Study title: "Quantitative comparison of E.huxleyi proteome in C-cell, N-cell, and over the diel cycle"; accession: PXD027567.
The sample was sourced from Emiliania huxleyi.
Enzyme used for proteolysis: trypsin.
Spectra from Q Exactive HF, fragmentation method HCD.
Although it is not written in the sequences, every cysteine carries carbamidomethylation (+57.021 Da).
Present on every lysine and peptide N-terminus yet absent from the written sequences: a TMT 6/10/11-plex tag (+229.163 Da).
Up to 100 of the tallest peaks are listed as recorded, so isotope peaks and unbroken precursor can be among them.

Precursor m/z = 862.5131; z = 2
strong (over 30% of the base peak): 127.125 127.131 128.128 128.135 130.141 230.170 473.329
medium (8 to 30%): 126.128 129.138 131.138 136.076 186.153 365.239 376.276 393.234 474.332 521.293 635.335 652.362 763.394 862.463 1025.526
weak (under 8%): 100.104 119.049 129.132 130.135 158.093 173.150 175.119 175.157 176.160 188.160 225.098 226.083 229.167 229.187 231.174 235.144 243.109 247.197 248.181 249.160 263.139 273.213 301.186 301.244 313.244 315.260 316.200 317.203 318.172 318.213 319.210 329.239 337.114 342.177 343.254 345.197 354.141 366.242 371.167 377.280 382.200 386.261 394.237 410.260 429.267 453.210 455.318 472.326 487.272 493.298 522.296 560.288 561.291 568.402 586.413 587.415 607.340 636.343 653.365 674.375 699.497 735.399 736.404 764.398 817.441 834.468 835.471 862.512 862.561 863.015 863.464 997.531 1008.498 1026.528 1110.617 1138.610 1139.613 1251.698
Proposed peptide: YQNQVYLLPK
Probability: 99%
PTMs: only the fixed ones
Theoretical neutral mass: 1723.0074 Da
Cleavages seen: 8 of 9
Order not shown by the fragments: V5-Y6
Fragment assignments: 376.276 y1, 473.329 y2, 586.413 y3, 699.497 y4, 393.234 b1, 521.293 b2, 635.335 b3, 763.394 b4, 1025.526 b6, 1138.610 b7, 1251.698 b8, 455.318 y2-H2O, 568.402 y3-H2O, 1008.498 b6-NH3, 365.239 a1, 493.298 a2, 607.340 a3, 735.399 a4, 997.531 a6, 1110.617 a7, 862.512 parent++, 235.144 int(VY-CO), 243.109 int(QN), 263.139 int(VY), 342.177 int(NQV), 371.167 int(QNQ), 136.076 imm(Y), 230.170 tag ion, 126.128 reporter ion, 127.125 reporter ion, 127.131 reporter ion, 128.128 reporter ion, 128.135 reporter ion, 129.132 reporter ion, 129.138 reporter ion, 130.135 reporter ion, 130.141 reporter ion, 131.138 reporter ion, 231.174 tag ion isotope, 366.242 a1 isotope, 377.280 y1 isotope, 394.237 b1 isotope, 474.332 y2 isotope, 522.296 b2 isotope, 587.415 y3 isotope, 636.343 b3 isotope, 736.404 a4 isotope, 764.398 b4 isotope, 863.015 parent++ isotope, 1026.528 b6 isotope, 1139.613 b7 isotope